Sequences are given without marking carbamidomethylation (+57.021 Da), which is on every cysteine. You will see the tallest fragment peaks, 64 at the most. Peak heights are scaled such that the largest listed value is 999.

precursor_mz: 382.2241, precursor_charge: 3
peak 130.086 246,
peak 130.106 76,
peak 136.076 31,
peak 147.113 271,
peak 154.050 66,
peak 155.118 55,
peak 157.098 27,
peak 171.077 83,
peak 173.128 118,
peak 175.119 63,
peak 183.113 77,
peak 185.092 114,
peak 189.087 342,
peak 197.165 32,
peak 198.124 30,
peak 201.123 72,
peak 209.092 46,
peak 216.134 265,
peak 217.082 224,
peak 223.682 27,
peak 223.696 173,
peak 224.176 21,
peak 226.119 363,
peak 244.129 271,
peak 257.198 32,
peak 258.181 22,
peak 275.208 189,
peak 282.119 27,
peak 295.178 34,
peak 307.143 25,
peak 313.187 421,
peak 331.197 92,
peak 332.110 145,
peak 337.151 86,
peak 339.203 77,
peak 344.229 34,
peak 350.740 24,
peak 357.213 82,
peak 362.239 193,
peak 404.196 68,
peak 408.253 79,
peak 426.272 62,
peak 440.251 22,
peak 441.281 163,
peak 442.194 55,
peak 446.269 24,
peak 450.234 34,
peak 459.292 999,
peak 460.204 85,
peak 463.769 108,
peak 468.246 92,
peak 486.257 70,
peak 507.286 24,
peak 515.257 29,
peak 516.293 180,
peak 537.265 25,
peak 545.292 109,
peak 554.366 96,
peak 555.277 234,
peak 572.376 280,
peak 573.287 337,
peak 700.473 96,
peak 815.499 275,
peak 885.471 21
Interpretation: LSEDKLPSKK - 0.50 / ISEDKLPSKK - 0.50
I/L variants: identical fragment masses.
Peak assignments for the leading candidate: y4+ at 459.292 | internal PSK at 313.187 | internal SE-CO at 189.087 | b5+ at 573.287 | y5+ at 572.376 | y7+ at 815.499 | y1+ at 147.113 | internal DK at 244.129 | internal SK at 216.134 | y1-NH3+ at 130.086 | b5-H2O+ at 555.277 | internal SE at 217.082 | y3+ at 362.239 | y2+ at 275.208 | y9++ at 516.293 | y4-H2O+ at 441.281 | internal SED at 332.110 | a2+ at 173.128 | internal PS at 185.092 | a5+ at 545.292 | y8-H2O++ at 463.769 | y5-H2O+ at 554.366 | y6+ at 700.473 | internal SEDK at 460.204 | internal DKL at 357.213 | y7++ at 408.253 | b2-H2O+ at 183.113 | b2+ at 201.123 | internal EDKL at 486.257 | internal KLPS at 426.272 | internal PSK-H2O at 295.178 | y3-H2O+ at 344.229 | y2-H2O+ at 257.198 | internal SK-H2O at 198.124 | internal PS-CO at 157.098 | y6++ at 350.740 | y9-H2O++ at 507.286 | y2-NH3+ at 258.181

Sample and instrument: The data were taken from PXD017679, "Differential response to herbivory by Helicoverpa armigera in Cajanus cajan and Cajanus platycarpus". The sample was taken from Cajanus cajan. Experimental condition: material: leaf. enzyme=trypsin. The instrument used was Q Exactive HF.